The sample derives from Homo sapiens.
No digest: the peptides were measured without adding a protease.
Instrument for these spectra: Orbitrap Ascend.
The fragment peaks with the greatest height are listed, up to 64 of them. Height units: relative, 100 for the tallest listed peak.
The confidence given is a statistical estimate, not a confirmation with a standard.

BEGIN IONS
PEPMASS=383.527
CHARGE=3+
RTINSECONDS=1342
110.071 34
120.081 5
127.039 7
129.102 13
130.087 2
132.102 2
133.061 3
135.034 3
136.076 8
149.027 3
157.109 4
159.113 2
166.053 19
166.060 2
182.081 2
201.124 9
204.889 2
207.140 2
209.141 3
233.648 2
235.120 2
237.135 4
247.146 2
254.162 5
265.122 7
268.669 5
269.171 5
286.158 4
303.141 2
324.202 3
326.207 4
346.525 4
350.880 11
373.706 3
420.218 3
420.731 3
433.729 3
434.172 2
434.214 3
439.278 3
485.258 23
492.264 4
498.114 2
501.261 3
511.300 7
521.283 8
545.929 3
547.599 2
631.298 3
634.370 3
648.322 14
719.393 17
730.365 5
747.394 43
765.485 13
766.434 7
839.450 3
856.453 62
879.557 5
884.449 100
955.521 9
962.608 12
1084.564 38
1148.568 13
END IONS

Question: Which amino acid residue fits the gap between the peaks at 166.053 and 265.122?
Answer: The gap is 99.069, which matches valine (V), residue mass 99.068.

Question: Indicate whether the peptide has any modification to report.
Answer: Yes, specifically oxidation on M9.

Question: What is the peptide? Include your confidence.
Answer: RRGDYVHVM[Oxidation]
ID confidence: 99%

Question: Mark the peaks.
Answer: H immonium = 110.07, Y immonium = 136.08, b2^2 = 157.11, y1 = 166.05, y2-64 = 201.12, int(VH-28) = 209.14, int(VH) = 237.14, y2 = 265.12, b7-17^2 = 434.21, b4 = 485.26, b8^2 = 492.26, b5-17 = 631.30, b5 = 648.32, a6 = 719.39, b6-17 = 730.37, b6 = 747.39, a7 = 856.45, b7 = 884.45, precursor = 1148.57

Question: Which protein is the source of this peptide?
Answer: Galactoside alpha-(1,2)-fucosyltransferase 2 (FUT2, Q10981), residues 201 to 209.